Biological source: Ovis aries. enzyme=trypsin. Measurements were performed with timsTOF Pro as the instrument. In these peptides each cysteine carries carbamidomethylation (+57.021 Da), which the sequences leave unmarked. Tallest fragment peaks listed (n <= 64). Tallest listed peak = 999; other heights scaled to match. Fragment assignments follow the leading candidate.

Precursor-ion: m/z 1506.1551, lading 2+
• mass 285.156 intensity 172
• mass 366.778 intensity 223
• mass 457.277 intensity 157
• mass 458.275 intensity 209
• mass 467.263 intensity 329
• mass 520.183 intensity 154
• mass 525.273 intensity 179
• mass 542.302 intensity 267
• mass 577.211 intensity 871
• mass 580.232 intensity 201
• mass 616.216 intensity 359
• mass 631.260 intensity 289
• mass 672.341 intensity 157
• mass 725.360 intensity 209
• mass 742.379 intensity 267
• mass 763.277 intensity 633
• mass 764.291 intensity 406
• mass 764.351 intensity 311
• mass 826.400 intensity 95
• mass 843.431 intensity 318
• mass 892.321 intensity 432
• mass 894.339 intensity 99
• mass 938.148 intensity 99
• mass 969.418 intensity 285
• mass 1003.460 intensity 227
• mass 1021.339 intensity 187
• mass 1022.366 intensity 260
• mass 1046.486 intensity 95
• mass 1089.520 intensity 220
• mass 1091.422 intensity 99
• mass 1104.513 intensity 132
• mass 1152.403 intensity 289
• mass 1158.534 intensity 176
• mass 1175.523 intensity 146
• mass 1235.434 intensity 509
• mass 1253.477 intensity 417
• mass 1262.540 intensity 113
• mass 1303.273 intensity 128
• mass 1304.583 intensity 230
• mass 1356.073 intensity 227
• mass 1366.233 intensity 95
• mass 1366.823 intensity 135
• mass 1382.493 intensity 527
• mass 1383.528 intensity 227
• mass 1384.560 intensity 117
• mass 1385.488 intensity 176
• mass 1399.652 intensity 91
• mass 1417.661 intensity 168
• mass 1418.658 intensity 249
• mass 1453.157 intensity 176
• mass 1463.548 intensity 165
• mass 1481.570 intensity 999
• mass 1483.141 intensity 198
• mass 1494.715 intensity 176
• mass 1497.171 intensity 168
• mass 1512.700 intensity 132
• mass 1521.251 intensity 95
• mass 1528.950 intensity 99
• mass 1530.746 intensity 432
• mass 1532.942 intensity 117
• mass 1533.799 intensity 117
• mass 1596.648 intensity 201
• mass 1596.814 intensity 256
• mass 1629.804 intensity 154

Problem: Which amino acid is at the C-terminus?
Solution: Glutamate (E).

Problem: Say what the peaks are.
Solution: 285.156 (b3) | 467.263 (b5-H2O) | 520.183 (y5) | 525.273 (b6-NH3) | 542.302 (b6) | 577.211 (y6) | 725.360 (b8-NH3) | 742.379 (b8) | 763.277 (y8) | 826.400 (b9-NH3) | 843.431 (b9) | 892.321 (y9) | 1003.460 (b10) | 1021.339 (y10) | 1104.513 (b11) | 1152.403 (y11) | 1175.523 (b12) | 1235.434 (y12-H2O) | 1304.583 (b13) | 1382.493 (y13) | 1399.652 (b14-H2O) | 1417.661 (b14) | 1418.658 (b14 iso1) | 1463.548 (y14-H2O) | 1481.570 (y14) | 1497.171 (p-H2O^2) | 1530.746 (b15) | 1629.804 (b16)

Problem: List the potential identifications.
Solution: AVNSLGEATCTAELIVETMEEGEGEGGEE [high, 99%]

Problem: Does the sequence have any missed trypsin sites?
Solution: No missed sites.

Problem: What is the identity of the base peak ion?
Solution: You are looking at y14 at m/z 1481.570, which corresponds to the last 14 residues (VETMEEGEGEGGEE), charge 1+.